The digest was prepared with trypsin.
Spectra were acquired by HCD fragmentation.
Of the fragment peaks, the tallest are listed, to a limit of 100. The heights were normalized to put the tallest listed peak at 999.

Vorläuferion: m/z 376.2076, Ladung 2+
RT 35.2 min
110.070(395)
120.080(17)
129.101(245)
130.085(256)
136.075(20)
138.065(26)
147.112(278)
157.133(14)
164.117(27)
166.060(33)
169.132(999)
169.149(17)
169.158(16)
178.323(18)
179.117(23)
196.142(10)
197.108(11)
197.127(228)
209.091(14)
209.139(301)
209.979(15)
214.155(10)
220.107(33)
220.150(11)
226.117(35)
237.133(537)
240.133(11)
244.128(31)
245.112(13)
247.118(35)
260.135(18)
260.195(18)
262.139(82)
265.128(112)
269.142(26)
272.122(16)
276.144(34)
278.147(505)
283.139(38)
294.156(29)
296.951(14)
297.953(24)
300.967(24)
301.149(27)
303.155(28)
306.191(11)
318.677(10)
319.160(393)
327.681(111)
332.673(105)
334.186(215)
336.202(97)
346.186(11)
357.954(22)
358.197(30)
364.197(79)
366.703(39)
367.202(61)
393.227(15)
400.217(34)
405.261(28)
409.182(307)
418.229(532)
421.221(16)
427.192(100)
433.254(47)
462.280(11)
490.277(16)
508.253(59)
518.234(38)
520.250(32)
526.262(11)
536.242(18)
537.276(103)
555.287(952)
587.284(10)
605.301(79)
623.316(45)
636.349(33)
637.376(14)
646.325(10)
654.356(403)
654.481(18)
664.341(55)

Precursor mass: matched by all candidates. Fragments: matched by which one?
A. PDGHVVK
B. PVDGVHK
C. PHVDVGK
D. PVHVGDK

Answer D: PVHVGDK. b and y ions that find a matching peak: 5 for A, 8 for B, 7 for C and 14 for D.

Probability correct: 0.99
Ions assigned:
- 110.070: H immonium
- 129.101: y1-H2O
- 130.085: y1-NH3
- 147.112: y1
- 169.132: a2
- 179.117: b2-H2O
- 197.127: b2
- 209.139: int. VH-CO
- 237.133: int. VH
- 244.128: y2-H2O
- 245.112: y2-NH3
- 262.139: y2
- 269.142: y5-H2O^2+
- 272.122: int. VGD
- 278.147: y5^2+
- 294.156: int. HVG
- 301.149: y3-H2O
- 303.155: b6^2+
- 306.191: a3
- 318.677: y6-H2O^2+
- 319.160: y3
- 327.681: y6^2+
- 334.186: b3
- 336.202: int. VHV
- 367.202: precursor-H2O^2+
- 400.217: y4-H2O
- 405.261: a4
- 409.182: int. HVGD
- 418.229: y4
- 433.254: b4
- 462.280: a5
- 490.277: b5
- 537.276: y5-H2O
- 555.287: y5
- 605.301: b6
- 636.349: y6-H2O
- 654.356: y6